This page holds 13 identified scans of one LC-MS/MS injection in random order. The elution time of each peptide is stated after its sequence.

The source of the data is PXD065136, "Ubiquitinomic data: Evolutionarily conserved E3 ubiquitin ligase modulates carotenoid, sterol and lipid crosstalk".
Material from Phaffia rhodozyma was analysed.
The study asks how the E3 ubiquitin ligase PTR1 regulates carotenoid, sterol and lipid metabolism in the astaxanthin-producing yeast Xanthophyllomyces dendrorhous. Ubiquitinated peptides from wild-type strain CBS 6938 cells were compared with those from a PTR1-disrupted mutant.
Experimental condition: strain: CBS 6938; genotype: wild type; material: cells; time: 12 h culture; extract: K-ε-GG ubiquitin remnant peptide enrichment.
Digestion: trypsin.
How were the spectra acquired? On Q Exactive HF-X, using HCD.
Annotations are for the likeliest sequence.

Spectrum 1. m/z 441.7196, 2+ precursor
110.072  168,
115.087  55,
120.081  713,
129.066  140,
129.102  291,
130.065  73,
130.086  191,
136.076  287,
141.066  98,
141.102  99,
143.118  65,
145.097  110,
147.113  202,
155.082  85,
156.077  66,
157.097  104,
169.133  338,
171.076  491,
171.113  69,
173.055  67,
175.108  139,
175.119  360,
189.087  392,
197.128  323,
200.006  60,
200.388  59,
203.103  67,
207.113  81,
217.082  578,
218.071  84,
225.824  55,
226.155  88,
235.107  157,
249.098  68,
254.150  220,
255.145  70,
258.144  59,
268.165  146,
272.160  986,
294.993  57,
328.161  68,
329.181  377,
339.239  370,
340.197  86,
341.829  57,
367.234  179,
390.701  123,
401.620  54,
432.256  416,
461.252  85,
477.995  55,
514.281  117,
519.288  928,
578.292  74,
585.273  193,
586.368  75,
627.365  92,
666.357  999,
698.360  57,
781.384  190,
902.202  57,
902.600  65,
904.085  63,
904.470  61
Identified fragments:
120.08 Imm-F
175.12 y1
189.09 a2
217.08 b2
258.14 int(GTV)
432.26 y4
519.29 y5
666.36 y6
781.38 y7
Possible peptides:
1. TDFSGTVR [very high, 98%]
RT: 26.6 min

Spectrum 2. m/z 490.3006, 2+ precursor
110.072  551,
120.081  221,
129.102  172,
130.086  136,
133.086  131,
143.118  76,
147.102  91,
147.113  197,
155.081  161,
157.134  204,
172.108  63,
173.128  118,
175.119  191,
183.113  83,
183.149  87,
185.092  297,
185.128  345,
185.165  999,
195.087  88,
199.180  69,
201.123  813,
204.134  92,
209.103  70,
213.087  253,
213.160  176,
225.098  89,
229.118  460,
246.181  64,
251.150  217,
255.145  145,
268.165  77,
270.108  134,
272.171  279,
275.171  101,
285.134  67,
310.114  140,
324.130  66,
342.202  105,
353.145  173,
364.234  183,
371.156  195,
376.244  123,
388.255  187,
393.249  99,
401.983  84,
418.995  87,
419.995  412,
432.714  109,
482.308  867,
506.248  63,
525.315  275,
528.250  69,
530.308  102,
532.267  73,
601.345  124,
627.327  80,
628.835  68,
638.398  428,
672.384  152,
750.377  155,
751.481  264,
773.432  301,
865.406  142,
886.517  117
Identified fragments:
110.07 Imm-H
129.10 y1-H2O
130.09 y1-NH3
147.11 y1
201.12 a2
204.13 y2
229.12 b2
275.17 y3
342.20 b3
364.23 int(ILH)
376.24 y7²⁺
388.26 y4
525.32 y5
638.40 y6
751.48 y7
Possible peptides:
1. DLILHLAGK [very high, 99%]
Probable second peptide in the scan: VIPDGTITAAHFVK (3+), giving b2 213.16, y2 246.18, y3 393.25, y4 530.31, y5 601.35, y6 672.38, y7 773.43, y8 886.52
RT: 66.3 min

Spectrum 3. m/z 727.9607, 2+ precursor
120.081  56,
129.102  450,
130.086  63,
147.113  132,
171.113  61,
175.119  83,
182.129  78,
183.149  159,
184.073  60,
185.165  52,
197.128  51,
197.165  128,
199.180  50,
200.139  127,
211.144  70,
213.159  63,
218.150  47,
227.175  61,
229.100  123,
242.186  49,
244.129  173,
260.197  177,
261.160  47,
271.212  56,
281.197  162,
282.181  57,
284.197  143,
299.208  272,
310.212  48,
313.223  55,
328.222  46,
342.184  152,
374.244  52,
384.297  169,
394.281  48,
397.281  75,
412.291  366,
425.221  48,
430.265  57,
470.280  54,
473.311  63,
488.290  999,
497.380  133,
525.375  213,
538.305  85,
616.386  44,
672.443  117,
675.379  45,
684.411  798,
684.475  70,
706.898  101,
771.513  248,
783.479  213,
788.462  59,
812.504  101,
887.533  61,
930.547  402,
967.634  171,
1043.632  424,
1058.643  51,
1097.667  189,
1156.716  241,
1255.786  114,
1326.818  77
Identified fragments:
120.08 Imm-F
129.10 y1-H2O
130.09 y1-NH3
147.11 y1
171.11 int(AV)
182.13 b2-H2O
185.17 int(VI-CO)
197.13 int(VP)
199.18 int(II-CO)
200.14 b2
213.16 int(VI)
227.18 int(II)
229.10 int(PM)
242.19 y2-H2O
260.20 y2
261.16 int(IF)
271.21 a3
281.20 b3-H2O
282.18 b3-NH3
284.20 int(AVI)
299.21 b3
342.18 int(PML)
374.24 int(IIF)
384.30 a4
394.28 b4-H2O
397.28 int(AVII)
412.29 b4
425.22 int(PVPM)
470.28 y4-H2O
473.31 int(VIIF)
488.29 y4
497.38 a5
525.38 b5
538.31 int(PVPML)
672.44 b6
684.41 y6
771.51 b7
783.48 y7
930.55 y8
967.63 b9
1043.63 y9
1156.72 y10
1255.79 y11
1326.82 y12
Possible peptides:
1. KAVIIFVPVPMLK [very high, 99%]
RT: 87.1 min

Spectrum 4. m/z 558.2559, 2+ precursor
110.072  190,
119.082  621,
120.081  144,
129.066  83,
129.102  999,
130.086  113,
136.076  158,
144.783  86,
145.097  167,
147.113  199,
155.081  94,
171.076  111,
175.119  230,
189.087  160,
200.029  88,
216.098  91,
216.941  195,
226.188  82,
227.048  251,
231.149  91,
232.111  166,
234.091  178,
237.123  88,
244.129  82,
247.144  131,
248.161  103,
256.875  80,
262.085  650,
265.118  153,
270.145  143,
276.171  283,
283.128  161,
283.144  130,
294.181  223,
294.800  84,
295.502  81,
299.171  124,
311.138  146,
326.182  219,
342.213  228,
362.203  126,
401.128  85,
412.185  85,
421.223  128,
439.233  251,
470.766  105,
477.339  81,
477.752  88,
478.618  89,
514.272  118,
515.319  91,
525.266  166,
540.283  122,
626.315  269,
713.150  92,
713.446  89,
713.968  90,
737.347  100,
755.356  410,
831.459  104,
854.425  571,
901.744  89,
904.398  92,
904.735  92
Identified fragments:
129.10 y1-H2O
130.09 y1-NH3
136.08 Imm-Y
147.11 y1
234.09 a2
248.16 y2
262.09 b2
362.20 y3
525.27 y4
626.32 y5
737.35 y6-H2O
755.36 y6
854.43 y7
Possible peptides:
1. TC[+57.0215]VETYNTK [very high, 99%]
RT: 18.6 min

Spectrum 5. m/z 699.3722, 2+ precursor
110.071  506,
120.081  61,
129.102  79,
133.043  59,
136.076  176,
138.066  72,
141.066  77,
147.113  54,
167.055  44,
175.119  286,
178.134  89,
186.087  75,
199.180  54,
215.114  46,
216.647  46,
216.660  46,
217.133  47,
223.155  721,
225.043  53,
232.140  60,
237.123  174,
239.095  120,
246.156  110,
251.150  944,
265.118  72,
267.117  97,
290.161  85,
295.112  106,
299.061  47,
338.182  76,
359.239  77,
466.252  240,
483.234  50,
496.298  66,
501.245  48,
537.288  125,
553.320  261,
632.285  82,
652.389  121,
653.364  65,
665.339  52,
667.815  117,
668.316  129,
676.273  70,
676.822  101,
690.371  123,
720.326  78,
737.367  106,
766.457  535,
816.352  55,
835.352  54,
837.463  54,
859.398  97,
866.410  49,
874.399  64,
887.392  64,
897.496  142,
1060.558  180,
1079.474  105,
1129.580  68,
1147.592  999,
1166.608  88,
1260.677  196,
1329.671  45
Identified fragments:
110.07 Imm-H
136.08 Imm-Y
175.12 y1
186.09 int(AGG)
223.16 a2
251.15 b2
267.12 int(YM-CO)
295.11 int(YM)
338.18 b3
483.23 b4-H2O
501.25 b4
632.29 b5
690.37 p-H2O²⁺
766.46 y8
897.50 y9
1060.56 y10
1129.58 y11-H2O
1147.59 y11
1260.68 y12
Possible peptides:
1. HLSYMPIVAGGPR [very high, 99%]
RT: 64.3 min

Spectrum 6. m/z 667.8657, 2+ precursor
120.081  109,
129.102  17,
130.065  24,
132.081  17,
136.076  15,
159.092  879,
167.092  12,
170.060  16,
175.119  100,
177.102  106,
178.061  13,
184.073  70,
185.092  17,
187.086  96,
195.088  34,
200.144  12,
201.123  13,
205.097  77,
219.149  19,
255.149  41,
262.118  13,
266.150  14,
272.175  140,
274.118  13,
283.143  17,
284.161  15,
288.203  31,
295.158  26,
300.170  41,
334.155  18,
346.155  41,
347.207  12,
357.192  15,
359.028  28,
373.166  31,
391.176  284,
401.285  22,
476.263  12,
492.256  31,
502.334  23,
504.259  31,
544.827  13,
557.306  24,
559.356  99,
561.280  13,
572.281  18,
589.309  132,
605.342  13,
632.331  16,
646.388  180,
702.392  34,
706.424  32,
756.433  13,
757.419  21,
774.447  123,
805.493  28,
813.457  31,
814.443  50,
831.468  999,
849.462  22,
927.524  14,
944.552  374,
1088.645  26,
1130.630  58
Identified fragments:
120.08 Imm-F
159.09 Imm-W
175.12 y1
177.10 a2
187.09 b2-H2O
205.10 b2
272.18 int(WL-CO)
288.20 y2
300.17 int(WL)
334.16 int(FW)
357.19 int(WLG)
373.17 b3-H2O
391.18 b3
401.29 y3
476.26 a4
502.33 y4
504.26 b4
557.31 y10-NH3²⁺
559.36 y5
561.28 b5
646.39 y6
756.43 y7-H2O
757.42 y7-NH3
774.45 y7
813.46 y8-H2O
814.44 y8-NH3
831.47 y8
927.52 y9-NH3
944.55 y9
1130.63 y10
Possible peptides:
1. GFWLGQSGTLLR [very high, 99%]
RT: 86.6 min

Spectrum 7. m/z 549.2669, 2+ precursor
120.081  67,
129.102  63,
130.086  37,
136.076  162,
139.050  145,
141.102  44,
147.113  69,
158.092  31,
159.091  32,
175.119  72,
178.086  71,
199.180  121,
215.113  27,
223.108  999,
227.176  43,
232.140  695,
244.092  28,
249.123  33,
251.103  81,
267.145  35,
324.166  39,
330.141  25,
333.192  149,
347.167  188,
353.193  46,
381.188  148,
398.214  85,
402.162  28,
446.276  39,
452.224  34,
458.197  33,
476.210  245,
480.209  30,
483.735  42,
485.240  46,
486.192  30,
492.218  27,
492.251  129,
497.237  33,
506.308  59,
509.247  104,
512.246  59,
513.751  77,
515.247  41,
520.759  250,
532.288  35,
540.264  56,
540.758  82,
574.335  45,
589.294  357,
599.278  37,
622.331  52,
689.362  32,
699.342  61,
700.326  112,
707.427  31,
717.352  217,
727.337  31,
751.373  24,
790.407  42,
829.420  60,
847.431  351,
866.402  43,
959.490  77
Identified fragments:
129.10 y1-H2O
130.09 y1-NH3
136.08 Imm-Y
147.11 y1
159.09 Imm-W
223.11 a2
251.10 b2
333.19 y2
402.16 int(GTDQ)
446.28 y3
497.24 y8-NH3²⁺
540.26 p-H2O²⁺
540.76 p-NH3²⁺
574.34 y4
689.36 y5
790.41 y6
829.42 y7-H2O
847.43 y7
Possible peptides:
1. SYGTDQLWK [very high, 99%]
RT: 58.3 min

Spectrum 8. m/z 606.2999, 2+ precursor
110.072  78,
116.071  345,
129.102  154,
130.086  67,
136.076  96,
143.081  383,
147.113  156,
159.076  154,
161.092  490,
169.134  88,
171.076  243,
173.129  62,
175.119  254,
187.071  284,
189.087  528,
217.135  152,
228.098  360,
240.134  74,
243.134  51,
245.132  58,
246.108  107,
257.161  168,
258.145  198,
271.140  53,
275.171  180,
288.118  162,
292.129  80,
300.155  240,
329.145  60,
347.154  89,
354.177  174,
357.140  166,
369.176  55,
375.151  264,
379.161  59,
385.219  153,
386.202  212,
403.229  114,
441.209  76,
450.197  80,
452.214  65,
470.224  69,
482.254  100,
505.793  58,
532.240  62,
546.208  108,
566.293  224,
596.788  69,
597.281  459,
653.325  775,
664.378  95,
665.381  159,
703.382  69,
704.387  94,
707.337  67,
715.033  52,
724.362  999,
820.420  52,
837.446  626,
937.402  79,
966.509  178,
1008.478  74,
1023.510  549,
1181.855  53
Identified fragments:
129.10 y1-H2O
130.09 y1-NH3
136.08 Imm-Y
147.11 y1
159.08 int(TG)
161.09 a2
171.08 b2-H2O
187.07 int(GE)
189.09 b2
228.10 b3-H2O
243.13 int(EL)
246.11 b3
257.16 y2-H2O
258.15 y2-NH3
275.17 y2
288.12 int(TGE)
292.13 int(YQ)
300.16 int(GEL)
347.15 a4
357.14 b4-H2O
375.15 b4
379.16 int(SYQ)
385.22 y3-H2O
386.20 y3-NH3
403.23 y3
450.20 int(ASYQ)
470.22 b5-H2O
566.29 y4
653.33 y5
707.34 y6-NH3
724.36 y6
820.42 y7-NH3
837.45 y7
1023.51 y9
Possible peptides:
1. STGELASYQQK [very high, 99%]
RT: 27.5 min

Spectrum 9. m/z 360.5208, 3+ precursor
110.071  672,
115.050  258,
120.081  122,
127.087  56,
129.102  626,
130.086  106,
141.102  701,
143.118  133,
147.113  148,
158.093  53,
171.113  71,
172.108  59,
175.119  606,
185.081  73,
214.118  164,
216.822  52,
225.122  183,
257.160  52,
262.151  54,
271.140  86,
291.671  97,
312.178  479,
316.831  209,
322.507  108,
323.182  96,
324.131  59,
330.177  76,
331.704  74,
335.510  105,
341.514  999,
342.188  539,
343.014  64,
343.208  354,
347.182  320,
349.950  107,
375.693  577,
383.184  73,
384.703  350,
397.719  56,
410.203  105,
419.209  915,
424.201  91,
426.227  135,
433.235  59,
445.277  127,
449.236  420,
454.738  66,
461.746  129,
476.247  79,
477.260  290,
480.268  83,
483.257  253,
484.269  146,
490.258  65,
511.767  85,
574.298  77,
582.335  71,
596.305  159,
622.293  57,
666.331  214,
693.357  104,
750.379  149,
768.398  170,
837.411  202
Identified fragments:
110.07 Imm-H
120.08 Imm-F
158.09 y1-NH3
175.12 y1
225.12 y3²⁺
312.18 y2
330.18 b2
347.18 y5²⁺
375.69 y6²⁺
410.20 y7-H2O²⁺
419.21 y7²⁺
449.24 y3
596.31 y4
693.36 y5
750.38 y6
837.41 y7
Possible peptides:
1. K[+114.0429]SGPFHHR [very high, 99%]
RT: 6.8 min

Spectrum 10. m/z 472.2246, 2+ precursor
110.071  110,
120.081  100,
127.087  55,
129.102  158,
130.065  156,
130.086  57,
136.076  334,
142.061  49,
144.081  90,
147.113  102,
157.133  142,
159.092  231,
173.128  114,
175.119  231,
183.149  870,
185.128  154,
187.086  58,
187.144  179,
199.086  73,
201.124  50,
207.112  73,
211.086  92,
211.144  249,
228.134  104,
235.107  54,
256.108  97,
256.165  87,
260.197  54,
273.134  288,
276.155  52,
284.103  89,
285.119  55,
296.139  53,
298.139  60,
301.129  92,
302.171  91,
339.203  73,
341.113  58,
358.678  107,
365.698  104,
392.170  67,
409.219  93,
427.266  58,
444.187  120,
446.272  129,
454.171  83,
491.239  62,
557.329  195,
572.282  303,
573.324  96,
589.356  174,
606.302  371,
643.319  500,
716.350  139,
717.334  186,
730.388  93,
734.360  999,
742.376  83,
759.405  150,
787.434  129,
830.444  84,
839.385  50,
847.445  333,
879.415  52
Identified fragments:
136.08 Imm-Y
159.09 Imm-W
175.12 y1
273.13 a2
284.10 b2-NH3
301.13 b2
409.22 y3
572.28 y4
643.32 y5
Possible peptides:
1. NWAYAYR [very high, 98%]
RT: 53.0 min

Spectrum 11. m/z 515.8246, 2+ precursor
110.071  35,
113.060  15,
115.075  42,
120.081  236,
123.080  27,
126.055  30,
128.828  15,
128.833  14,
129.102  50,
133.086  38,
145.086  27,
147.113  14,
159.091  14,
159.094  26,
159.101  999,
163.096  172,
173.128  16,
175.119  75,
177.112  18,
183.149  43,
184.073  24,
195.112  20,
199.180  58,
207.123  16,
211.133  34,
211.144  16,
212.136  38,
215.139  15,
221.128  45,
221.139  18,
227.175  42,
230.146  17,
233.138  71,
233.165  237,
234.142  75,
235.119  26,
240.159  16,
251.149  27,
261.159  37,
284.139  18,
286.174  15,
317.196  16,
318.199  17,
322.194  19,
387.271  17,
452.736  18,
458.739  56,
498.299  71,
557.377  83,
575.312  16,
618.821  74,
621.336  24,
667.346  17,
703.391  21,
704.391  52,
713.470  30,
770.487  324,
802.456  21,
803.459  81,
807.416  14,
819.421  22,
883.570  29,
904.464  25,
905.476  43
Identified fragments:
120.08 Imm-F
175.12 y1
233.17 a2
261.16 b2
387.27 y3
557.38 y5
713.47 y7
770.49 y8
883.57 y9
Possible peptides:
1. FLGGVAVIVR [very high, 99%]
RT: 82.9 min

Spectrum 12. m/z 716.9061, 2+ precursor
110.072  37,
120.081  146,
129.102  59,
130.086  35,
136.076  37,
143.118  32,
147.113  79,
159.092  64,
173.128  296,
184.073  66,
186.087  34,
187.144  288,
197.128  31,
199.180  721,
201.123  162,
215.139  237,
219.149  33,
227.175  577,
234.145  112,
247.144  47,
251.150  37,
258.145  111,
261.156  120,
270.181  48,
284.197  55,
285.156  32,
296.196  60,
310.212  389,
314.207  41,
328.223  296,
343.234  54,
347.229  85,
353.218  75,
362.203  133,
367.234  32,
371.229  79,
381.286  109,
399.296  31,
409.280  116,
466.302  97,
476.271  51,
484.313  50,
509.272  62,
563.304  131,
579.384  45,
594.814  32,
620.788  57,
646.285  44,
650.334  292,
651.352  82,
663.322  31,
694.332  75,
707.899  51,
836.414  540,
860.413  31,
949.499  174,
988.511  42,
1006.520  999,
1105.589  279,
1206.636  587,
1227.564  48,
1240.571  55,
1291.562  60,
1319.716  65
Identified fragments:
129.10 y1-H2O
130.09 y1-NH3
147.11 y1
159.09 Imm-W
173.13 int(TV-CO)
187.14 int(LT-CO)
197.13 int(LT-H2O)
199.18 a2
201.12 int(TV)
215.14 int(LT)
227.18 b2
234.15 y2
258.15 int(TVG)
270.18 int(VGL)
296.20 int(LTV-H2O)
310.21 b3-H2O
314.21 int(LTV)
328.22 b3
347.23 y3
371.23 int(LTVG)
409.28 b4-H2O
466.30 b5-H2O
476.27 y4
484.31 b5
563.30 y5
579.38 b6-H2O
594.81 y11-H2O²⁺
650.33 y6
651.35 y12-H2O²⁺
707.90 p-H2O²⁺
836.41 y7
949.50 y8
988.51 y9-H2O
1006.52 y9
1105.59 y10
1206.64 y11
1319.72 y12
Possible peptides:
1. ILTVGLWSSELSK [very high, 99%]
RT: 86.8 min

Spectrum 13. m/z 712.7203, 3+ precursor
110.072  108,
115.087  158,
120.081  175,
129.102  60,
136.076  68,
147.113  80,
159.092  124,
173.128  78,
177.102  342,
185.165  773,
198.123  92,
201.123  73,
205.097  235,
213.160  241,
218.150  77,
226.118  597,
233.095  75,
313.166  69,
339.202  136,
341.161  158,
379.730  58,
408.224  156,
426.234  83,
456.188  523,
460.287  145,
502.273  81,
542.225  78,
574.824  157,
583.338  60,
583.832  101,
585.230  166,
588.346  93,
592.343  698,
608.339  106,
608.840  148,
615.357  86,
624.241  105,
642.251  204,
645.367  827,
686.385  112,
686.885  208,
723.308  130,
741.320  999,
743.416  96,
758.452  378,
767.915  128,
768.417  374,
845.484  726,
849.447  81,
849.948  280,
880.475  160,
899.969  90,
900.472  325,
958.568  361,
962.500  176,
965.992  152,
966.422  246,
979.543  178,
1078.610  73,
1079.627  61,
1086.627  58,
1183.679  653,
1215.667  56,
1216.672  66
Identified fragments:
129.10 y1-H2O
147.11 y1
159.09 Imm-W
185.17 a2
198.12 int(PQ-CO)
201.12 y2-NH3
213.16 b2
218.15 y2
226.12 int(PQ)
339.20 int(PQL)
341.16 int(PGW)
379.73 y6²⁺
426.23 int(PQLS)
456.19 int(PGWD)
460.29 y3
583.34 y10-H2O²⁺
583.83 y10-NH3²⁺
585.23 int(PGWDE)
588.35 y4
592.34 y10²⁺
642.25 int(PGWDEG)
645.37 y5
758.45 y6
845.48 y7
958.57 y8
962.50 y17²⁺
1086.63 y9
1183.68 y10
Possible peptides:
1. VIPGWDEGVPQLSLGQK[+114.0429]AK [very high, 99%]
Probable second peptide in the scan: GFMTYYGVHVVHQLAQAGR (3+), giving b2 205.10, y5 502.27, y6 615.36, y7 743.42, y8 880.48, y9 979.54, y10 1078.61, y11 1215.67
RT: 83.8 min